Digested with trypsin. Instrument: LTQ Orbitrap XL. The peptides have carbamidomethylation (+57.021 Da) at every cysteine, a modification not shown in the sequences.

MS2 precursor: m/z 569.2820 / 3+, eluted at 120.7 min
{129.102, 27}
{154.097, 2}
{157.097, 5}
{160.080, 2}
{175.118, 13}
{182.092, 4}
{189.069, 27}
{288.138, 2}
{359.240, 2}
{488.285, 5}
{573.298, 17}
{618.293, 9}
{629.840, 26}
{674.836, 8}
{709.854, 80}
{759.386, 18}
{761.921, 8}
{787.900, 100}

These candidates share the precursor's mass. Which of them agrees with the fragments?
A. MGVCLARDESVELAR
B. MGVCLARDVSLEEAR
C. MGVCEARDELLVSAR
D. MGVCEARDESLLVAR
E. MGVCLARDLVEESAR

A: MGVCLARDESVELAR. The matched b and y ions number 10 for A, 8 for B, 7 for C, 7 for D and 8 for E.

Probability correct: 99%
What each peak is: [(129.102, "internal-GV-CO"), (157.097, "internal-GV"), (175.118, "y1+"), (189.069, "b2+"), (288.138, "b3+"), (359.240, "y3+"), (488.285, "y4+"), (573.298, "y10++"), (629.840, "y11++"), (709.854, "y12++"), (759.386, "y13++"), (787.900, "y14++")]